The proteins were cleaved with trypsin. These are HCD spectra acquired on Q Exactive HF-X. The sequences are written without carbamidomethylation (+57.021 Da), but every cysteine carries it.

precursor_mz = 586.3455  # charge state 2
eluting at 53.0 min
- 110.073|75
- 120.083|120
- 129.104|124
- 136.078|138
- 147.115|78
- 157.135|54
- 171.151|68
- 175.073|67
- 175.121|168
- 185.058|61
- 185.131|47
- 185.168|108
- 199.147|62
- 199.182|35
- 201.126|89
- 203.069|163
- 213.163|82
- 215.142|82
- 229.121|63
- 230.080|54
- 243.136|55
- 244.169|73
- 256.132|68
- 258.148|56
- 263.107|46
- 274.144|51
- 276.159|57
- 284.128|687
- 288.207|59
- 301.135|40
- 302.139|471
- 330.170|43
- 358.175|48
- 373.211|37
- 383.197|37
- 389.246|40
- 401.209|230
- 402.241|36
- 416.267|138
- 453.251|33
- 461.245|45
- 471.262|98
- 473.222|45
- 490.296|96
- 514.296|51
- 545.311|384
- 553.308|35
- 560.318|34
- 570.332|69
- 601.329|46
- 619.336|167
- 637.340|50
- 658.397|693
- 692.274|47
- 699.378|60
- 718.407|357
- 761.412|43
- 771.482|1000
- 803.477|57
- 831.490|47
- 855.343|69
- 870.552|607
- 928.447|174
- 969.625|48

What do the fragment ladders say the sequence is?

With a charge of 2+, the precursor at m/z 586.3455 amounts to 1170.676 Da as a neutral molecule.

y-ion series, C-terminus onward, starting at 19.018 (water plus a proton):
y1 175.121: +156.103 = R
y2 288.207: +113.086 = L/I
y3 416.267: +128.060 = Q
y4 545.311: +129.044 = E
y5 658.397: +113.086 = L/I
y6 771.482: +113.085 = L/I
y7 870.552: +99.070 = V
y8 969.625: +99.073 = V
Intact peptide (MH+) less the final y ion: 202.06 = perhaps A + M, or D + S (order unknown)

b-ion series, N-terminus onward, starting at 1.007 (a proton):
b2 203.069: +202.062 = perhaps A + M, or D + S (order unknown)
b3 302.139: +99.070 = V
b4 401.209: +99.070 = V
b5 514.296: +113.087 = L/I

That gives [202.062 Da]VVLLEQLR; these steps do not settle the rest. Read L as L or I.

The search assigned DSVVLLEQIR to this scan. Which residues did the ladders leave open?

DS accounts for the 202.062 gap (calc. 202.059).
Total: 1170.661 Da calculated, 1170.676 Da from the precursor.

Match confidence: very high, 99%
Assignments: 171.151: internal-VV-28; 175.073: a2; 175.121: y1; 185.058: b2-18; 185.168: internal-VL-28; 199.147: internal-VV; 203.069: b2; 213.163: internal-VL; 215.142: internal-LE-28; 243.136: internal-LE; 274.144: a3; 284.128: b3-18; 288.207: y2; 302.139: b3; 373.211: a4; 383.197: b4-18; 401.209: b4; 416.267: y3; 514.296: b5; 545.311: y4; 658.397: y5; 771.482: y6; 870.552: y7; 969.625: y8
Probably mixed in: DNKIVENDIVETLEK/3 at m/z 586.98, with 147.115: y1; 230.080: b2; 276.159: y2; 358.175: b3; 389.246: y3; 471.262: b4; 490.296: y4; 570.332: b5; 619.336: y5; 699.378: b6; 718.407: y6; 831.490: y7; 928.447: b8